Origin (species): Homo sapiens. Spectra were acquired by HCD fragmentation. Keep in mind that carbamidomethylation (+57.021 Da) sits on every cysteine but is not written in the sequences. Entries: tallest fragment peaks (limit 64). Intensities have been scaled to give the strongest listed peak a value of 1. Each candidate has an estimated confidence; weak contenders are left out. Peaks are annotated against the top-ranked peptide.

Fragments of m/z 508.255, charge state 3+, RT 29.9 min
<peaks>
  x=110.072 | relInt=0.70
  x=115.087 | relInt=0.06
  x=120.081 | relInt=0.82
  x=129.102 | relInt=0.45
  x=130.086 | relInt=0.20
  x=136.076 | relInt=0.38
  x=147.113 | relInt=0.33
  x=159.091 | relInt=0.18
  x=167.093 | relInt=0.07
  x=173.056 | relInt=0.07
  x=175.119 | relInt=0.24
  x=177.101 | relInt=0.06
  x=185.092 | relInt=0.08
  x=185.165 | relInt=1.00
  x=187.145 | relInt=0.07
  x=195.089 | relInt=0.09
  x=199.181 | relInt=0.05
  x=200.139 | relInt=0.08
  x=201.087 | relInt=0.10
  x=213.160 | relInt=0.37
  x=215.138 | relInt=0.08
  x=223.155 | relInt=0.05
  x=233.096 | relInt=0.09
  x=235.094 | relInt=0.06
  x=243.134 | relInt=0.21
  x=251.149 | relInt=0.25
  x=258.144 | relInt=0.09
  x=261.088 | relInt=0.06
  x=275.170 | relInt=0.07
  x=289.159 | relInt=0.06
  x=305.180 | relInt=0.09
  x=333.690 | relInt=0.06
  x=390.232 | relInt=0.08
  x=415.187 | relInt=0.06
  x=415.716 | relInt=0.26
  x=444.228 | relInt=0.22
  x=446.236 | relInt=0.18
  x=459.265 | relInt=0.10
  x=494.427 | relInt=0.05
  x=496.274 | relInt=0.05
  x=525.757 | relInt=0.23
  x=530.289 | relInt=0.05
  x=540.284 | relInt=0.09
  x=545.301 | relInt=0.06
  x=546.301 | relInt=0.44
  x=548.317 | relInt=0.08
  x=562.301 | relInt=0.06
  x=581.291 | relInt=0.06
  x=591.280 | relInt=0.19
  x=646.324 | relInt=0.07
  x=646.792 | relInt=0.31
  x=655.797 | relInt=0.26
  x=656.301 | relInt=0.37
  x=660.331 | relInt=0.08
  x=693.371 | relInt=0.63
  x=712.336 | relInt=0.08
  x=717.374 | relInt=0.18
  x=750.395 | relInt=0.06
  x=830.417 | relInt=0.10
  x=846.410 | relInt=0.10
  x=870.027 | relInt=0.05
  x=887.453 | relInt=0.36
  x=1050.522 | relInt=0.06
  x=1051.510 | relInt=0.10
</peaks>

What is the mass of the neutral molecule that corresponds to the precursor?
It comes to 1521.743 Da, via (m/z − 1.00728) × 3.

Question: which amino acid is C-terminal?
Arginine, symbol R.

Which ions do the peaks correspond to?
y_1 +R (175.12), y_2 +N (289.16), y_4 +GI (459.27), y_5 +S (546.30), y_6 +F (693.37), y_7 +H (830.42), y_7++ (415.72), y_8 +G (887.45), y_8++ (444.23), y_9 +Y (1050.52), y_9++ (525.76), y_10++ +M (591.28), y_11++ +E (655.80), y_12++ +L (712.34), b_2 +VL (213.16), y_11-H2O++ (646.79), a_2 (185.17), int. GH-CO (167.09), int. GH (195.09), int. LE-CO (215.14), int. EM-CO (233.10), int. LE (243.13), int. SGI (258.14), int. EM (261.09), imm. H (110.07), imm. F (120.08), imm. Y (136.08), y_11++ 13C (656.30)

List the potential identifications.
VLEMYGHFSGINR
Assignment confidence: very high